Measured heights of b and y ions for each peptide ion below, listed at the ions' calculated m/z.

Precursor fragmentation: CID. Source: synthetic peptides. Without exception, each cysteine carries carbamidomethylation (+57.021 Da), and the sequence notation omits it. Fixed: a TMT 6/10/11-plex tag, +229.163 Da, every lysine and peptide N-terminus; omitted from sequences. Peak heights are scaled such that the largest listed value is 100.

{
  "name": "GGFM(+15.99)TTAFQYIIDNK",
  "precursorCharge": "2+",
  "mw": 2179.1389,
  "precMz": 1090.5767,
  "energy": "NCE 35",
  "peaks": [[376.276, 4, "y1"], [490.319, 41, "y2"], [491.282, 8, "b3"], [605.346, 16, "y3"], [638.317, 1, "b4"], [718.430, 6, "y4"], [831.514, 3, "y5"], [840.412, 2, "b6"], [911.449, 3, "b7"], [994.577, 8, "y6"], [1058.518, 100, "b8"], [1122.636, 6, "y7"], [1186.576, 4, "b9"], [1269.704, 4, "y8"], [1340.741, 3, "y9"], [1349.640, 4, "b10"], [1441.789, 2, "y10"], [1462.724, 6, "b11"], [1542.837, 1, "y11"], [1575.808, 9, "b12"], [1689.872, 1, "y12"], [1690.835, 18, "b13"], [1804.878, 1, "b14"]]
}

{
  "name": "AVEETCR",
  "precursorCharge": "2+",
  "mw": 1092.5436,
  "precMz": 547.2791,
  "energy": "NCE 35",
  "peaks": [[175.119, 11, "y1"], [283.124, 1, "y4++"], [301.207, 21, "b1"], [335.150, 4, "y2"], [400.276, 20, "b2"], [436.197, 64, "y3"], [529.318, 100, "b3"], [565.240, 43, "y4"], [658.361, 81, "b4"], [694.282, 16, "y5"], [759.409, 34, "b5"], [793.351, 28, "y6"], [919.439, 23, "b6"]]
}

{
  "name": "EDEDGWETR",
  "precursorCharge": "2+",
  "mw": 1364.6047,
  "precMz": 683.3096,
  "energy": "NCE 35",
  "peaks": [[276.167, 31, "y2"], [359.213, 9, "b1"], [474.240, 36, "b2"], [591.289, 2, "y4"], [603.282, 11, "b3"], [648.310, 100, "y5"], [718.309, 98, "b4"], [763.337, 9, "y6"], [775.331, 11, "b5"], [892.380, 24, "y7"], [961.410, 16, "b6"], [1007.406, 12, "y8"], [1090.453, 44, "b7"], [1191.500, 6, "b8"]]
}

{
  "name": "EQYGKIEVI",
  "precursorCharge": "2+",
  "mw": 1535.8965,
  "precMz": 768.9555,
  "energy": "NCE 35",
  "peaks": [[359.213, 5, "b1"], [487.271, 6, "b2"], [532.811, 16, "b5++"], [589.853, 14, "y8++"], [650.335, 5, "b3"], [653.874, 100, "b7++"], [703.408, 41, "b8++"], [707.356, 2, "b4"], [830.555, 1, "y5"], [887.576, 6, "y6"], [1050.640, 6, "y7"], [1177.698, 1, "b6"], [1178.698, 5, "y8"]]
}

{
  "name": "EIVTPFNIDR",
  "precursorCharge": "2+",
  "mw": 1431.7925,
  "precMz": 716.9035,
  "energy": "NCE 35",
  "peaks": [[290.146, 2, "y2"], [359.213, 80, "b1"], [403.230, 3, "y3"], [472.297, 59, "b2"], [517.273, 4, "y4"], [571.365, 74, "b3"], [664.341, 4, "y5"], [672.413, 99, "b4"], [761.394, 59, "y6"], [769.466, 1, "b5"], [862.442, 60, "y7"], [916.534, 21, "b6"], [961.510, 82, "y8"], [1030.577, 29, "b7"], [1074.594, 75, "y9"], [1143.661, 12, "b8"], [1258.688, 100, "b9"]]
}

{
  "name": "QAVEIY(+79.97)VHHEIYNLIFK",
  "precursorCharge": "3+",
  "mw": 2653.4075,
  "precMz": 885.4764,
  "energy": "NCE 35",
  "peaks": [[318.718, 2, "y3++"], [358.229, 12, "b1"], [375.260, 5, "y4++"], [376.276, 58, "y1"], [429.266, 9, "b2"], [432.281, 2, "y5++"], [513.813, 2, "y6++"], [523.344, 47, "y2"], [528.334, 15, "b3"], [570.355, 8, "y7++"], [625.313, 20, "b8++"], [634.876, 8, "y8++"], [636.428, 47, "y3"], [657.377, 29, "b4"], [693.842, 21, "b9++"], [703.406, 24, "y9++"], [749.512, 31, "y4"], [758.363, 100, "b10++"], [770.461, 34, "b5"], [771.935, 40, "y10++"], [814.905, 50, "b11++"], [821.469, 58, "y11++"], [863.555, 96, "y5"], [896.437, 14, "b12++"], [942.984, 9, "y12++"], [953.459, 62, "b13++"], [999.526, 16, "y13++"], [1010.001, 54, "b14++"], [1013.491, 19, "b6"], [1026.619, 70, "y6"], [1064.047, 7, "y14++"], [1066.543, 52, "b15++"], [1112.559, 26, "b7"], [1113.582, 12, "y15++"], [1139.703, 51, "y7"], [1149.100, 18, "y16++"], [1249.618, 36, "b8"], [1268.745, 27, "y8"], [1386.677, 1, "b9"], [1405.804, 9, "y9"], [1515.719, 2, "b10"], [1542.863, 4, "y10"]]
}

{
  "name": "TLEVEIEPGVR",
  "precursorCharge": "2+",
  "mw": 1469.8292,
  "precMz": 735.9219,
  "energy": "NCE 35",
  "peaks": [[331.218, 9, "b1"], [428.262, 96, "y4"], [444.302, 6, "b2"], [557.304, 4, "y5"], [573.345, 26, "b3"], [670.388, 23, "y6"], [672.413, 13, "b4"], [799.431, 10, "y7"], [801.456, 33, "b5"], [898.499, 20, "y8"], [914.540, 18, "b6"], [1027.542, 9, "y9"], [1043.582, 100, "b7"], [1140.635, 13, "b8"], [1197.656, 3, "b9"], [1296.725, 6, "b10"]]
}

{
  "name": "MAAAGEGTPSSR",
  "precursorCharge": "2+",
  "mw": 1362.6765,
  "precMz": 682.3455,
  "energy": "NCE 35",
  "peaks": [[262.151, 3, "y2"], [302.656, 3, "y6++"], [349.183, 2, "y3"], [361.211, 43, "b1"], [431.207, 4, "y9++"], [432.248, 47, "b2"], [446.236, 25, "y4"], [466.725, 1, "y10++"], [502.244, 5, "y11++"], [503.285, 56, "b3"], [547.283, 6, "y5"], [574.322, 46, "b4"], [604.305, 100, "y6"], [631.344, 24, "b5"], [733.348, 13, "y7"], [760.386, 89, "b6"], [790.369, 45, "y8"], [817.408, 25, "b7"], [861.406, 49, "y9"], [918.455, 81, "b8"], [932.443, 54, "y10"], [1003.480, 79, "y11"], [1102.540, 6, "b10"], [1189.572, 13, "b11"]]
}

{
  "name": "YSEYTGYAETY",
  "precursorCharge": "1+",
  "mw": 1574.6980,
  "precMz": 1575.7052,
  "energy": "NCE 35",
  "peaks": [[480.266, 4, "b2"], [609.308, 22, "b3"], [772.371, 28, "b4"], [873.419, 28, "b5"], [930.441, 36, "b6"], [1093.504, 84, "b7"], [1164.541, 63, "b8"], [1293.584, 100, "b9"], [1394.631, 56, "b10"]]
}

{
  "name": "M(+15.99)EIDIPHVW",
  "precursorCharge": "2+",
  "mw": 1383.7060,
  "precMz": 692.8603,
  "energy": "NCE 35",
  "peaks": [[304.166, 3, "y2"], [441.224, 7, "y3"], [506.248, 1, "b2"], [538.277, 18, "y4"], [541.281, 100, "b7++"], [590.815, 66, "b8++"], [619.332, 1, "b3"], [651.361, 23, "y5"], [734.359, 36, "b4"], [847.443, 43, "b5"], [944.496, 2, "b6"], [1081.555, 5, "b7"]]
}

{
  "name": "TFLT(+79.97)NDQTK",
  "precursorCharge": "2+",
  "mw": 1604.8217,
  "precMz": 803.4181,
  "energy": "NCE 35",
  "peaks": [[331.218, 10, "b1"], [360.708, 1, "y4++"], [376.276, 30, "y1"], [417.730, 3, "y5++"], [477.323, 15, "y2"], [478.286, 19, "b2"], [508.237, 2, "y6++"], [564.779, 2, "y7++"], [591.370, 30, "b3"], [605.382, 100, "y3"], [638.313, 3, "y8++"], [720.409, 19, "y4"], [772.384, 33, "b4"], [834.452, 97, "y5"], [886.427, 6, "b5"], [1001.454, 45, "b6"], [1015.466, 11, "y6"], [1128.550, 6, "y7"], [1129.513, 13, "b7"], [1230.561, 3, "b8"], [1275.618, 4, "y8"]]
}